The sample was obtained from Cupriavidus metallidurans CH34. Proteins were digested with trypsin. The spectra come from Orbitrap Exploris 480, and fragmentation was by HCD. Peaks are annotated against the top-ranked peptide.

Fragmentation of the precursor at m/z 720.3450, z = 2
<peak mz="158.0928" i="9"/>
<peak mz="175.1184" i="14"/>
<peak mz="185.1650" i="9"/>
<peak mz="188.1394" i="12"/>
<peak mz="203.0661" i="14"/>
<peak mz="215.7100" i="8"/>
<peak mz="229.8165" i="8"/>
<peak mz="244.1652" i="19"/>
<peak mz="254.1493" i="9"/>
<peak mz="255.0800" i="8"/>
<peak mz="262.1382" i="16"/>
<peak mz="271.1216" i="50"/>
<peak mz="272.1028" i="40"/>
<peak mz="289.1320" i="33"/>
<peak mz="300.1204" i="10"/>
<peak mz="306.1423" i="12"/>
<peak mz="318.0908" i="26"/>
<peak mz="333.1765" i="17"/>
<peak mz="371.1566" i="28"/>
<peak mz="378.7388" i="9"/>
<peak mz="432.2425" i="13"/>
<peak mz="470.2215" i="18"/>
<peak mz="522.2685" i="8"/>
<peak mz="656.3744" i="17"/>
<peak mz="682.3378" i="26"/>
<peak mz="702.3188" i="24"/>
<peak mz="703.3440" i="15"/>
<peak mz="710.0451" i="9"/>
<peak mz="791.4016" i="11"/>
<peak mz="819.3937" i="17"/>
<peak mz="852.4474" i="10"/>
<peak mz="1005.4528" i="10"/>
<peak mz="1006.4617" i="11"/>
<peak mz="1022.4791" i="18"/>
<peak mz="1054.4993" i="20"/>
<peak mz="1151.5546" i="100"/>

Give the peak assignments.
262.14 y2 +DK, 333.18 y3 +A, 432.24 y4 +V, 682.34 y6 +SY, 852.45 y8 +AV, 1054.50 y10 +SD, 1151.55 y11 +P, 289.13 b2 +C(+57.02)K, 271.12 b2-H2O, 272.10 b2-NH3, 203.07 internal SD, 300.12 internal PSD, 371.16 internal PSDA, 470.22 internal PSDAV

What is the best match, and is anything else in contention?
C(+57.02)KPSDAVSYVADK - 0.99

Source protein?
Probable 2-keto-4-pentenoate hydratase / 2-oxohepta-3-ene-1,7-dioic acid hydratase (Catechol pathway) oxidoreductase protein (Rmet_0279, Q1LRR1), residues 88 to 100.

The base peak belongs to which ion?
Peak at m/z 1151.5546, assigned y11: the last 11 residues (PSDAVSYVADK), charge 1+.